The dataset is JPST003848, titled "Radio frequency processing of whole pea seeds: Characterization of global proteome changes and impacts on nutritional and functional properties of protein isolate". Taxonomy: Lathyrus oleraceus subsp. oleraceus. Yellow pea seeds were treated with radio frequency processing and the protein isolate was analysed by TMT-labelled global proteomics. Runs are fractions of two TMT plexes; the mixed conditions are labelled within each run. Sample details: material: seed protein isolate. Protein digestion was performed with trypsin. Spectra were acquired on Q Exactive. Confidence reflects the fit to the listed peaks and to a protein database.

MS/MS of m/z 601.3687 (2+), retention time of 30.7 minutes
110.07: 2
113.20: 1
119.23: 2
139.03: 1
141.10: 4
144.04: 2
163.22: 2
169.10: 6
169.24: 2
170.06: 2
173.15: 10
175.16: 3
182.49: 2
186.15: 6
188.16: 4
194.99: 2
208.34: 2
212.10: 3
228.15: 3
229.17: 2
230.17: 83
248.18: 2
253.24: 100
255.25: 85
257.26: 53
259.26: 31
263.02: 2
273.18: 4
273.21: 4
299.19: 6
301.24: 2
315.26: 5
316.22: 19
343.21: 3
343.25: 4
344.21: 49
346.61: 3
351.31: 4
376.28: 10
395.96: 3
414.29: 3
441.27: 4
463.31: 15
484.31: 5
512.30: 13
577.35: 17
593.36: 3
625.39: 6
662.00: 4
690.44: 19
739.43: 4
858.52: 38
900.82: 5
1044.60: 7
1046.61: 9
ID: [TMT6plex]-NPALNSK[TMT6plex] [0.99]
PTMs: a TMT 6/10/11-plex tag on the N-terminus and a TMT 6/10/11-plex tag on K7 | Formula: C47[13C]8H94N12[15N]2O15 | Theoretical neutral mass: 1200.7232 Da | Precursor error: -0.3 ppm | Cleavages seen: 6 of 6 | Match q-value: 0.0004 | Protein: 4-hydroxy-tetrahydrodipicolinate synthase (KIW84_033796, A0A9D4Y2C1) | Location: 281-287 | Protein's organism: Pisum sativum
Peak labels: tag ion at 230.17, a1 at 316.22, b1 at 344.21, y1 at 376.28, b2 at 441.27, y2 at 463.31, a3 at 484.31, b3 at 512.30, y3 at 577.35, b4 at 625.39, y4 at 690.44, b5 at 739.43, y6 at 858.52